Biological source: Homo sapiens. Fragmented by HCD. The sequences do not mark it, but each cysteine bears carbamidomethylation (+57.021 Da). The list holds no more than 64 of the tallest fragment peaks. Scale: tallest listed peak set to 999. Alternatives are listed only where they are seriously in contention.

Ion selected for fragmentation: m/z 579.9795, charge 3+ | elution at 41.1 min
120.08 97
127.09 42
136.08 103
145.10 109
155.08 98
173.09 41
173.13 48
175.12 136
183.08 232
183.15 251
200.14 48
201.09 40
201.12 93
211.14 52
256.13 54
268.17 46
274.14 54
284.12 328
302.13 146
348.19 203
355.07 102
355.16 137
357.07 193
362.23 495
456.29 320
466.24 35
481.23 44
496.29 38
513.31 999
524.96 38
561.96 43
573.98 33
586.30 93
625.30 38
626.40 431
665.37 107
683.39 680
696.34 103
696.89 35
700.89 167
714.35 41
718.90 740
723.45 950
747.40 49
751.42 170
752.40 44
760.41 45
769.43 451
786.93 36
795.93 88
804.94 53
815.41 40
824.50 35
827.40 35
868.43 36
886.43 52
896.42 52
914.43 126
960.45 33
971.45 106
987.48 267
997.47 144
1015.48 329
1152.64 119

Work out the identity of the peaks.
{"y1 +R": 175.12, "y4 +PLA": 456.29, "y5 +G": 513.31, "y6 +L": 626.40, "y7 +P": 723.45, "y7++": 362.23, "y8 +T": 824.50, "y12": 1152.64, "y14++ +GR": 683.39, "y15++ +A": 718.90, "y16++ +T": 769.43, "y17++ +A": 804.94, "b2 +(+42.01)-SA": 201.09, "b3 +T": 302.13, "b6 +AGR": 586.30, "b9 +PSG": 827.40, "b10 +S": 914.43, "b11 +T": 1015.48, "y5-NH3": 496.29, "y16-H2O++": 760.41, "y17-H2O++": 795.93, "b2-H2O": 183.08, "b3-H2O": 284.12, "b4-H2O": 355.16, "b10-H2O": 896.42, "b11-H2O": 997.47, "a2": 173.09, "a3": 274.14, "a10": 886.43, "a11": 987.48, "p-H2O+++": 573.98, "internal-GP-CO": 127.09, "internal-GP": 155.08, "internal-PL-CO": 183.15, "internal-PL": 211.14, "internal-PLG": 268.17}

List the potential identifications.
(+42.01)-SATAGRPSGSTPLGPLAR
Estimated confidence: confident

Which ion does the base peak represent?
m/z 513.31: y5, the last 5 residues (GPLAR), charge 1+.

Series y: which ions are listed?
y1, y4, y5, y6, y7, y8, y12, y14, y15, y16 and y17.

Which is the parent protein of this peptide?
AT-rich interactive domain-containing protein 3B (ARID3B, Q8IVW6), residues 54 to 71.